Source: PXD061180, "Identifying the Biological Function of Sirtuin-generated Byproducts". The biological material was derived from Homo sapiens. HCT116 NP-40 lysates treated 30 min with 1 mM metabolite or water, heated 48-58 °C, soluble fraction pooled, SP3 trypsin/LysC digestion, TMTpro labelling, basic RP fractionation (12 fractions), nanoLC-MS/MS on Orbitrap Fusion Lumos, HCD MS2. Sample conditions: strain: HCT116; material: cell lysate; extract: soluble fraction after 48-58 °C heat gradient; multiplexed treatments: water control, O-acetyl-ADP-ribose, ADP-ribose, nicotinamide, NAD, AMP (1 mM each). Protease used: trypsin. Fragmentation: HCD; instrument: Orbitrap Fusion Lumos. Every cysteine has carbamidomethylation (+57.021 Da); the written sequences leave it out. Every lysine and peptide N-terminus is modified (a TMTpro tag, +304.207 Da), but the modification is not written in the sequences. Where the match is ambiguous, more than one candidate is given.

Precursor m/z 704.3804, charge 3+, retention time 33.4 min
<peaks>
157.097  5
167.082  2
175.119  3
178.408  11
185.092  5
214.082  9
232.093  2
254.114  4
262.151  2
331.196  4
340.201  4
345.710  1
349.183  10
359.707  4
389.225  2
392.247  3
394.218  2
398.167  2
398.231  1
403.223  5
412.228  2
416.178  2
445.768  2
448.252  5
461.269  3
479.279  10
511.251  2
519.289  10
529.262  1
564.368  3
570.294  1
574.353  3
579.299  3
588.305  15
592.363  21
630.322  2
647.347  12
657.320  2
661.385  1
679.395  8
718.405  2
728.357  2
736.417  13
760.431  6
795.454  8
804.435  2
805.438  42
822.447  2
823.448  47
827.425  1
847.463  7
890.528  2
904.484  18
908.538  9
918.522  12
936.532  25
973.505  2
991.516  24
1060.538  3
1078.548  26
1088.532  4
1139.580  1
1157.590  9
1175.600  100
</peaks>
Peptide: SSISGSLPSSGSLQAVSSR [very high]
Mods: only the fixed ones
Formula: C81[13C]7H152N24[15N]2O33
Precursor error: +0.1 ppm
Explained intensity: 88%
Backbone bonds with an ion: 18 of 18
Stretches of unproven order: none
Peak annotations: 157.097 (int PS-CO); 167.082 (int PS-H2O); 175.119 (y1); 185.092 (int PS); 214.082 (int SGS-H2O); 232.093 (int SGS); 262.151 (y2); 349.183 (y3); 392.247 (b1); 416.178 (int PSSGS); 448.252 (y4); 461.269 (b2-H2O); 479.279 (b2); 519.289 (y5); 529.262 (int PSSGSL); 564.368 (a3); 574.353 (b3-H2O); 579.299 (y12-H2O++); 588.305 (y12++); 592.363 (b3); 630.322 (y6-NH3); 647.347 (y6); 661.385 (b4-H2O); 679.395 (b4); 718.405 (b5-H2O); 736.417 (b5); 760.431 (y7); 795.454 (a6); 805.438 (b6-H2O); 823.448 (b6); 847.463 (y8); 904.484 (y9); 908.538 (a7); 918.522 (b7-H2O); 936.532 (b7); 973.505 (y10-H2O); 991.516 (y10); 1060.538 (y11-H2O); 1078.548 (y11); 1157.590 (y12-H2O); 1175.600 (y12)